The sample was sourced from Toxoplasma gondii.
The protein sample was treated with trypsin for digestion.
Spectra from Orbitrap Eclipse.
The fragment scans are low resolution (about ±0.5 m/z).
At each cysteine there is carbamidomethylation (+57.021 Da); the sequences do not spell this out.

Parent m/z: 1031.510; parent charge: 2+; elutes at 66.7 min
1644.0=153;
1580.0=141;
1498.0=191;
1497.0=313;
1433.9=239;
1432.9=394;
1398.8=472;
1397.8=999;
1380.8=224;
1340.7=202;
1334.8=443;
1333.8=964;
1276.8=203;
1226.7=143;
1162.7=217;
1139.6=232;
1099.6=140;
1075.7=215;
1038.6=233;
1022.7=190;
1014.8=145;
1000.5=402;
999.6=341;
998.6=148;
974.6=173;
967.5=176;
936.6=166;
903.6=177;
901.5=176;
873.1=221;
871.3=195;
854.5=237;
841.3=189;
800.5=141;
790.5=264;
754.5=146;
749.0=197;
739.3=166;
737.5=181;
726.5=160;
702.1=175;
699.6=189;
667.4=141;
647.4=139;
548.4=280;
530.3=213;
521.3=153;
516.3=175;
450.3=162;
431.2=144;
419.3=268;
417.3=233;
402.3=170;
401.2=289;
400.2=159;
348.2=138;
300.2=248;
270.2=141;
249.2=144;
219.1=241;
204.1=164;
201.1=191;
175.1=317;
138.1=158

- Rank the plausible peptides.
  MSVTFVGNSTAIQEM[Oxidation]FKR (high)

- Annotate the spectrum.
  y1 = 175.1, y3 = 450.3, y5 = 726.5, y6 = 854.5, y7 = 967.5, y8 = 1038.6, y9 = 1139.6, y10 = 1226.7, y11 = 1340.7, y12 = 1397.8, y12++ = 699.6, y13 = 1497.0, y13++ = 749.0, y14 = 1644.0, y15++ = 873.1, b2 = 219.1, b4 = 419.3, y12-NH3 = 1380.8, b2-H2O = 201.1, b3-H2O = 300.2, b4-H2O = 401.2, b5-H2O = 548.4, b6-H2O = 647.4, precursor-H2O++ = 1022.7, y12 M+1 = 1398.8, y13 M+1 = 1498.0

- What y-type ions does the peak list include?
  y1, y3, y5, y6, y7, y8, y9, y10, y11, y12, y13, y14 and y15.

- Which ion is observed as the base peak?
  Peak m/z 1397.8 -> y12: the last 12 residues (GNSTAIQEMFKR), charge 1+.